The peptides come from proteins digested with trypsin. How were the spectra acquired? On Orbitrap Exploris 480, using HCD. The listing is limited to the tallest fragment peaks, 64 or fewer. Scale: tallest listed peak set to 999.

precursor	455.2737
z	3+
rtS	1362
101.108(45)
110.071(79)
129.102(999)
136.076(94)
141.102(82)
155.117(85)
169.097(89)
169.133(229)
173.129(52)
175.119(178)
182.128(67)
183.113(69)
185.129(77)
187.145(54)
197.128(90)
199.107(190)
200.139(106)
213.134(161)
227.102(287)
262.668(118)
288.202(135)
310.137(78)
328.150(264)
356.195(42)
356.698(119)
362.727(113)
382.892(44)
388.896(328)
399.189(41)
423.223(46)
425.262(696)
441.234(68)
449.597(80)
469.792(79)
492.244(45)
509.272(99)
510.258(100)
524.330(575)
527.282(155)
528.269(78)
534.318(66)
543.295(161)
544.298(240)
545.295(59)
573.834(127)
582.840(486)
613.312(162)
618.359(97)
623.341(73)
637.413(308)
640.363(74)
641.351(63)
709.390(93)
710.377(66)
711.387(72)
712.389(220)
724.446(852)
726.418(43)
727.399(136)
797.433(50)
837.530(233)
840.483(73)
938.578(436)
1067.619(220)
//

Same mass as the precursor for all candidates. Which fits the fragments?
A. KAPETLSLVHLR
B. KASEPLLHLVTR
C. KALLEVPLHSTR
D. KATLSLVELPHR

The answer is A. The number of matched b and y ions is 21 for A, 4 for B, 4 for C and 4 for D.

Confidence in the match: secure, 99%
Peak identities: y1 at 175.119, y2 at 288.202, y3 at 425.262, y3++ at 213.134, y4 at 524.330, y4++ at 262.668, y5 at 637.413, y6 at 724.446, y6++ at 362.727, y7 at 837.530, y8 at 938.578, y8++ at 469.792, y9 at 1067.619, y9++ at 534.318, y10++ at 582.840, y10+++ at 388.896, y11++ at 618.359, b2 at 200.139, b5 at 527.282, b6 at 640.363, b7 at 727.399, b8 at 840.483, y10-H2O++ at 573.834, b2-H2O at 182.128, b2-NH3 at 183.113, b5-H2O at 509.272, b5-NH3 at 510.258, b6-NH3 at 623.341, b7-H2O at 709.390, b7-NH3 at 710.377, a1 at 101.108, p-NH3+++ at 449.597, AP-CO internal at 141.102, AP internal at 169.097, PE-CO internal at 199.107, PE internal at 227.102, PET-H2O internal at 310.137, PET internal at 328.150, APET internal at 399.189, PETL internal at 441.234, PETLS internal at 528.269, PETLSL internal at 641.351, imm H at 110.071